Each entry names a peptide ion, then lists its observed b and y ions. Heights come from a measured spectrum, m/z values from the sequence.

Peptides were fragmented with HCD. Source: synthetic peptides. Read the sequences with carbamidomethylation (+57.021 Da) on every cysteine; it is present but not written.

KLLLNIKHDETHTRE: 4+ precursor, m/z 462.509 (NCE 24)
148.060 40 y1
242.186 4 b2
271.638 11 y4^2+
322.162 41 y5^2+
342.153 9 y8^3+
384.851 3 y9^3+
386.683 13 y6^2+
405.209 9 y3
412.292 64 b7^2+
422.546 3 y10^3+
444.196 3 y7^2+
460.560 2 y11^3+
481.609 4 b12^3+
498.255 18 y12^3+
512.726 37 y8^2+
535.950 58 y13^3+
538.335 7 b9^2+
542.268 6 y4
573.644 100 y14^3+
576.773 12 y9^2+
582.397 3 b5
602.856 19 b10^2+
653.380 4 b11^2+
690.337 10 y11^2+
695.481 4 b6
746.879 15 y12^2+

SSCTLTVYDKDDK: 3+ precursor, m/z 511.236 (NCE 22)
147.113 3 y1
175.071 30 b2
253.134 1 y4^2+
262.140 18 y2
310.648 1 y5^2+
335.102 3 b3
377.167 1 y3
392.180 3 y6^2+
436.150 1 b4
441.714 2 y7^2+
492.238 10 y8^2+
548.780 12 y9^2+
599.304 41 y10^2+
620.289 3 y5
635.785 6 b11^2+
679.319 100 y11^2+
693.298 1 b12^2+
722.835 17 y12^2+
749.350 1 b7
783.352 6 y6
882.420 2 y7
983.468 3 y8

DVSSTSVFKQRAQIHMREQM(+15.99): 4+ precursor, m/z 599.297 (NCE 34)
166.053 26 y1
215.103 33 b2
302.135 5 b3
424.181 3 y6^2+
573.624 7 y13^3+
606.647 6 y14^3+
635.658 16 y15^3+
658.322 5 y10^2+
669.340 21 y16^3+
698.351 25 y17^3+
701.025 3 b18^3+
710.296 8 y5
722.351 23 y11^2+
727.362 100 y18^3+
786.398 14 y12^2+
847.355 7 y6
859.932 45 y13^2+
909.467 15 y14^2+
952.983 16 y15^2+
1003.507 6 y16^2+

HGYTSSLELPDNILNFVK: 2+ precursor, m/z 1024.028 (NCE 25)
147.113 8 y1
195.088 31 b2
246.181 9 y2
358.151 25 b3
393.250 12 y3
459.199 13 b4
507.293 17 y4
546.231 10 b5
620.377 11 y5
633.263 9 b6
657.802 2 b12^2+
714.344 14 b13^2+
733.461 3 y6
746.347 22 b7
770.886 4 b14^2+
827.907 4 b15^2+
847.504 20 y7
875.389 46 b8
901.441 24 b16^2+
926.988 1 y16^2+
950.976 5 b17^2+
955.499 5 y17^2+
962.531 3 y8
988.473 100 b9
1059.583 95 y9
1085.526 2 b10
1172.667 30 y10
1200.553 12 b11
1301.710 25 y11
1314.596 3 b12
1414.794 11 y12
1427.680 8 b13
1501.826 9 y13
1540.764 9 b14
1588.858 11 y14
1654.807 5 b15
1689.906 12 y15
1801.875 4 b16
1852.969 9 y16
1900.944 3 b17
1909.991 4 y17

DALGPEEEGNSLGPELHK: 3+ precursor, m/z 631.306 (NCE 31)
147.113 10 y1
187.071 69 b2
284.172 29 y2
300.155 22 b3
312.179 7 y5^2+
340.690 15 y6^2+
357.177 11 b4
397.256 11 y3
440.748 2 y8^2+
526.280 4 y10^2+
590.801 4 y11^2+
623.351 33 y5
655.323 11 y12^2+
680.373 100 y6
712.315 2 b7
719.844 7 y13^2+
768.370 61 y14^2+
793.457 24 y7
796.881 72 y15^2+
853.423 11 y16^2+
880.489 23 y8
898.379 1 b9
994.532 9 y9
1051.553 35 y10
1099.454 2 b11
1180.596 21 y11
1309.638 15 y12
1438.681 6 y13

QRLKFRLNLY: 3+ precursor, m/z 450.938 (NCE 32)
182.081 34 y1
285.167 2 b2
295.165 2 y2
415.261 6 b6^2+
471.803 4 b7^2+
526.346 2 b4
528.825 100 b8^2+
585.367 17 b9^2+
678.393 1 y5
825.462 3 y6

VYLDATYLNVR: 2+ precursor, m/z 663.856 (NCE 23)
175.119 4 y1
263.139 100 b2
274.187 4 y2
332.692 1 y5^2+
376.223 19 b3
388.230 12 y3
418.735 1 y7^2+
476.248 1 y8^2+
491.250 12 b4
501.314 15 y4
532.790 15 y9^2+
562.287 8 b5
614.322 10 y10^2+
664.378 39 y5
765.425 25 y6
826.398 2 b7
836.462 18 y7
939.482 1 b8
951.489 39 y8
1053.525 1 b9
1064.573 46 y9
1152.594 1 b10
1227.637 3 y10

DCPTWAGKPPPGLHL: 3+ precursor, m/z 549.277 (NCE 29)
132.102 78 y1
269.161 20 y2
276.065 44 b2
317.190 6 y6^2+
365.716 17 y7^2+
493.793 6 y10^2+
536.319 12 y5
586.832 20 y11^2+
633.372 19 y6
637.356 15 y12^2+
685.883 100 y13^2+
730.425 64 y7
915.541 10 y9
986.578 7 y10
1172.657 5 y11

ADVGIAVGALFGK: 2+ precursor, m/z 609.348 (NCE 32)
147.113 10 y1
187.071 13 b2
204.134 12 y2
286.140 12 b3
343.161 42 b4
351.203 23 y3
456.245 13 b5
464.287 9 y4
527.282 12 b6
535.324 7 y5
592.345 45 y6
626.351 3 b7
691.414 36 y7
762.451 100 y8
875.535 17 y9
932.556 49 y10
1031.625 5 y11

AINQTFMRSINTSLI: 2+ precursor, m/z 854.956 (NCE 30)
185.128 68 b2
245.186 76 y2
299.171 56 b3
903.526 53 y8
1034.566 39 y9
1162.604 100 b10
1181.635 83 y10
1282.682 75 y11
1464.726 45 b13